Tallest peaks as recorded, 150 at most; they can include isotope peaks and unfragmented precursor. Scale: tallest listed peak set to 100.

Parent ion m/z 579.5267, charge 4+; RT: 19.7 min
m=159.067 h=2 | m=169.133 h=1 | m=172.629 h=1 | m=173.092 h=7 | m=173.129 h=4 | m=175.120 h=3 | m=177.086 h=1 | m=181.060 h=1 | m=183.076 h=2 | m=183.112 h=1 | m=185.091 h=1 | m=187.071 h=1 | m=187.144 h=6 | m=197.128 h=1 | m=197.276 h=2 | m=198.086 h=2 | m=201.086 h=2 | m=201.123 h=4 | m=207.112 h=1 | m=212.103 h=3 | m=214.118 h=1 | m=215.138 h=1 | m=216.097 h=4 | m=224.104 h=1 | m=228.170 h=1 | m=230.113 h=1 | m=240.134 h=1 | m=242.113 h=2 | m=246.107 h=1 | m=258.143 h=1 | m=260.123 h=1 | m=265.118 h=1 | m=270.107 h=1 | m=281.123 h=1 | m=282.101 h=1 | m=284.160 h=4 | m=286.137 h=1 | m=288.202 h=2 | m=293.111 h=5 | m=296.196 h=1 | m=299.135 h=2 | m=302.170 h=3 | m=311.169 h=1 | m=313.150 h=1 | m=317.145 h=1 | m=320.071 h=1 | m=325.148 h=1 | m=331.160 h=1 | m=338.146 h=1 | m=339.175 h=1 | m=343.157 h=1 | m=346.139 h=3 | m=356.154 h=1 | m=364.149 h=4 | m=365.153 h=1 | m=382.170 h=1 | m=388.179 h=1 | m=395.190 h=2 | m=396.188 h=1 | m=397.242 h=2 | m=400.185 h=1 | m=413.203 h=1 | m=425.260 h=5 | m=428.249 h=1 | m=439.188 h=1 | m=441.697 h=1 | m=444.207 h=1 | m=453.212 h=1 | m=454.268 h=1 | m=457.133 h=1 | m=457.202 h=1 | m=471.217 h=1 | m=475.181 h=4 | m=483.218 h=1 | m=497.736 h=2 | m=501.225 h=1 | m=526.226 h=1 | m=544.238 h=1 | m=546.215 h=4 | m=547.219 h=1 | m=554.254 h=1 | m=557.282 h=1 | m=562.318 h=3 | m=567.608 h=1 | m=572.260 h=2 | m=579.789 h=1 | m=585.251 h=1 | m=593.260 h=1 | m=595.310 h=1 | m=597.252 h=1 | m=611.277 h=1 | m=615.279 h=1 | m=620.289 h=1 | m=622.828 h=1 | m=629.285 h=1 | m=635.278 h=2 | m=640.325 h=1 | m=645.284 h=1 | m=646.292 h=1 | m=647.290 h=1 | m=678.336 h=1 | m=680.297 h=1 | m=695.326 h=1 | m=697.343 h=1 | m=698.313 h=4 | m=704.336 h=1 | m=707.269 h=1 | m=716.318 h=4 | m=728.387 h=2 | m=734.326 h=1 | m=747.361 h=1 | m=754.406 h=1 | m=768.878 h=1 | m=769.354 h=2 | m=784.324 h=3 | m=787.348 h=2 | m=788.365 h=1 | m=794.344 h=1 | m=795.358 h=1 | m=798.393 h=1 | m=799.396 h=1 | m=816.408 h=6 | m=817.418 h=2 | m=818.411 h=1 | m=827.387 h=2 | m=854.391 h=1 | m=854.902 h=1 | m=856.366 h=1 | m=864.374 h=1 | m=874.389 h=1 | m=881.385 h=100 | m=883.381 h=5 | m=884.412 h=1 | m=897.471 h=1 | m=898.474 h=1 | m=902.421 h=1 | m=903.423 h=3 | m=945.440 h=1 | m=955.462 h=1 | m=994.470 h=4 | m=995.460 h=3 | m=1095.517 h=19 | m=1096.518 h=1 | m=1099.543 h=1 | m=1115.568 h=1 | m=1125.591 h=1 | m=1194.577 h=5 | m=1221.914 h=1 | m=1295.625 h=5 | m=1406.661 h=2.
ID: ATGTTGTGSASQTVTIPC(cys)HHIR
Reliability: fairly high, 90%
Modified residues: cysteinylation on C18
Molecular formula: C93H155N31O34S2
Cleavages seen: 15 of 21
Observed mass: 2314.078 Da
Order not fixed by the main ion series: A1-T2, T5-G8, A10-Q12
Peak identities:
  173.092 b2
  173.129 internal-TV-CO
  175.120 y1
  183.112 internal-TV-H2O
  187.144 internal-TI-CO
  197.128 internal-TI-H2O
  198.086 internal-SQ-H2O
  201.123 internal-TV
  212.103 b3-H2O
  215.138 internal-TI
  216.097 internal-SQ
  230.113 b3
  242.113 internal-TGT-H2O
  246.107 internal-TGS
  260.123 internal-TGT
  284.160 internal-TVT-H2O
  288.202 y2
  299.135 internal-SQT-H2O
  302.170 internal-TVT
  313.150 b4-H2O
  317.145 internal-SQT
  320.071 internal-PC(cys)
  331.160 b4
  388.179 internal-ASQT
  425.260 y3
  457.133 internal-PC(cys)H
  471.217 b6-H2O
  497.736 y7^2
  562.318 y4
  572.260 b7-H2O
  629.285 b8-H2O
  647.290 b8
  707.269 internal-PC(cys)HHI
  716.318 b9-H2O
  734.326 b9
  747.361 y12-NH3^2
  784.324 y5
  787.348 b10-H2O
  854.391 y15-H2O^2
  874.389 b11-H2O
  881.385 y6
  994.470 y7
  1095.517 y8
  1096.518 y8 13C
  1194.577 y9
  1295.625 y10
  1406.661 y11-NH3

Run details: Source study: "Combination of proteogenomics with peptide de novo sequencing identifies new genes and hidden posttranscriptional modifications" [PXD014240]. Taxon: Sordaria macrospora. Experimental condition: strain: R19027 (wild type); genotype: wild type; genome: PRJNA391581; material: mycelium; time: 7 days; medium: BMM liquid medium; method: trypsin digestion, pH 8. Cleaved with trypsin.